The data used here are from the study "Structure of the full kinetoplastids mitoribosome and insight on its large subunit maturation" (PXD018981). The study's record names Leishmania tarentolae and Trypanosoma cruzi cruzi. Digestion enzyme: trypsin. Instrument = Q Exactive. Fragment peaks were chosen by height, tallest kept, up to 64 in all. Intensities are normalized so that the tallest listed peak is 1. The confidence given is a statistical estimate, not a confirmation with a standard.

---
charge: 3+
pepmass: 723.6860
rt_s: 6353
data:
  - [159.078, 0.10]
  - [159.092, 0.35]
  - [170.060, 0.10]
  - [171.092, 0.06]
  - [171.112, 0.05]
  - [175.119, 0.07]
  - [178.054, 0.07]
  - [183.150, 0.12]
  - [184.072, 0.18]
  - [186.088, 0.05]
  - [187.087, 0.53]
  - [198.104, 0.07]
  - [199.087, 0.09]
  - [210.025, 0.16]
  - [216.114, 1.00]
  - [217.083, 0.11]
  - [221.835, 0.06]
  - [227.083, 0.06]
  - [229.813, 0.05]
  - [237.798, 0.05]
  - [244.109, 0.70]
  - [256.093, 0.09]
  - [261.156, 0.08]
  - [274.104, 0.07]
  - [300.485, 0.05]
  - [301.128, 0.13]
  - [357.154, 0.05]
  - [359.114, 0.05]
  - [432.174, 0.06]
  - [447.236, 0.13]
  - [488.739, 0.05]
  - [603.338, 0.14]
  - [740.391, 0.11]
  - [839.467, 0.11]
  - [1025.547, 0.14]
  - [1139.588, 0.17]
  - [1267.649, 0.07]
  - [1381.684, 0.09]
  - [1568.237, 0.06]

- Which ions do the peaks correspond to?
  261.156: y2, 447.236: y3, 603.338: y4, 740.391: y5, 839.467: y6, 1025.547: y7, 1139.588: y9, 1267.649: y10, 1381.684: y11, 244.109: b2, 301.128: b3, 216.114: a2, 159.078: int(GT), 186.088: int(QG), 217.083: int(TD), 256.093: int(GTD-H2O), 274.104: int(GTD), 357.154: int(NQGG), 159.092: immonium W

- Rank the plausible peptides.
  GWGTDSALNQGGWVHRWNK
Certainty: near certain

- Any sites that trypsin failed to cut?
  1, C-terminal to R16.

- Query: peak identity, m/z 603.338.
  Assignment for m/z 603.338: y4, i.e. the last 4 residues (RWNK), charge 1+.

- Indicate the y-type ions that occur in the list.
  y2, y3, y4, y5, y6, y7, y9, y10 and y11.

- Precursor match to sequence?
  Taking 723.6839 as the calculated m/z, the error equals +2.8 ppm.